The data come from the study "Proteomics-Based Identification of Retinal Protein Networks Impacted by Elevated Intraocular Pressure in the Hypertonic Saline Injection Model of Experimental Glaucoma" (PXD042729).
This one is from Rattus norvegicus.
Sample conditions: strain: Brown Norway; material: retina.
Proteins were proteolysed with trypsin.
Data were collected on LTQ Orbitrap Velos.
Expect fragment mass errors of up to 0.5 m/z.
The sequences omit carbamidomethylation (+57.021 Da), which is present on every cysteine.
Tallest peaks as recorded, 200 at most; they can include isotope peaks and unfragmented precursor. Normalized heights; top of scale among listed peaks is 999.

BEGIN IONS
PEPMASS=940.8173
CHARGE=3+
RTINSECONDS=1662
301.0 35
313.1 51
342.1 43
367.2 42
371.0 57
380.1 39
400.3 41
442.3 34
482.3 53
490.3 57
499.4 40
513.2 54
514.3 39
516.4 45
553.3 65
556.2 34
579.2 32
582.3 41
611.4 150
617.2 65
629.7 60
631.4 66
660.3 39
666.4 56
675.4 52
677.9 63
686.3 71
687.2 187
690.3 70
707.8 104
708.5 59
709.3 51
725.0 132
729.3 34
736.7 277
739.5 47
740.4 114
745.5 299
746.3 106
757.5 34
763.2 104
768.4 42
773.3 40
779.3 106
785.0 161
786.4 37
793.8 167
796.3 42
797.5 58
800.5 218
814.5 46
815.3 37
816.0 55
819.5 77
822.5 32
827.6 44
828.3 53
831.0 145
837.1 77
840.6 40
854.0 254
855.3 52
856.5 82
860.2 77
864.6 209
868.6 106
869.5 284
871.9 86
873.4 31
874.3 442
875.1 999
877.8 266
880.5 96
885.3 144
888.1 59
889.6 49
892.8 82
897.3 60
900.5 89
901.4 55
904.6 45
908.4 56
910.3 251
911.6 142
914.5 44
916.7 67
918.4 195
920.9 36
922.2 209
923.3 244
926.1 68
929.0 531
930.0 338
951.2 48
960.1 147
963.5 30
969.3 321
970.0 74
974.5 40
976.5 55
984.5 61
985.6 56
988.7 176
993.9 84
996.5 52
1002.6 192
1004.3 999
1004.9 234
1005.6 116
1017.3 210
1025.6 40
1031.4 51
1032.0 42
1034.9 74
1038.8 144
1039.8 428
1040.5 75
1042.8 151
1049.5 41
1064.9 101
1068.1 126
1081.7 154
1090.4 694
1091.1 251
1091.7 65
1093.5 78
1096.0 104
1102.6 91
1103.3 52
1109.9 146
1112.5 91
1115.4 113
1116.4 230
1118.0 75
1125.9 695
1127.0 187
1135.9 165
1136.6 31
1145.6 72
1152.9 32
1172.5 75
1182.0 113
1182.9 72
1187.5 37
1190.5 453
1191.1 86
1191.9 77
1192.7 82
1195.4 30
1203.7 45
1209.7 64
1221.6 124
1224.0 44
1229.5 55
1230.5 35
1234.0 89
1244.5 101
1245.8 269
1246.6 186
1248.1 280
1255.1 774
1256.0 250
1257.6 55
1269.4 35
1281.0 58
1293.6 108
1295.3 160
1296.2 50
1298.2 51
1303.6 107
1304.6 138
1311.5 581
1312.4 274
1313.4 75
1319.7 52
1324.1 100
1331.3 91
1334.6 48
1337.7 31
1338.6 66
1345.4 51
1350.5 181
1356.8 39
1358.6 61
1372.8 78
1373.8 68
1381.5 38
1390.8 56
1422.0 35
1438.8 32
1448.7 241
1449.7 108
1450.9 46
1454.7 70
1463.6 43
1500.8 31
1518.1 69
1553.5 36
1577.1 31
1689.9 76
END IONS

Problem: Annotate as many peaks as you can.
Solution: 516.4: y5 | 617.2: y6 +T | 745.5: y7 +Q | 874.3: y8 +E | 1002.6: y9 +Q | 1115.4: y10 +L | 1244.5: y11 +E | 1372.8: y12 +K | 736.7: y13^2 +V | 800.5: y14^2 +Q | 864.6: y15^2 +Q | 1004.3: y18^2 +AHA | 1039.8: y19^2 +A | 1090.4: y20^2 +T | 1125.9: y21^2 +A | 1190.5: y22^2 +E | 1255.1: y23^2 +E | 1311.5: y24^2 +L | 313.1: b3 +AQL | 885.3: b9 | 1221.6: b12 +HAQ | 611.4: b12^2 | 1448.7: b14 +QV | 725.0: b14^2 | 910.3: b17^2 +KEL | 1038.8: b19^2 +QE | 1102.6: b20^2 +Q | 1295.3: b24^2 | 1324.1: b25^2 +G | 746.3: y7 isotope | 1373.8: y12 isotope | 1449.7: b14 isotope

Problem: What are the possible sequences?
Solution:
- AQLEEATAAHAQQVKELQEQTGNLGR (0.99)

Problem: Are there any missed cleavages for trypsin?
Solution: 1 skipped, after K15.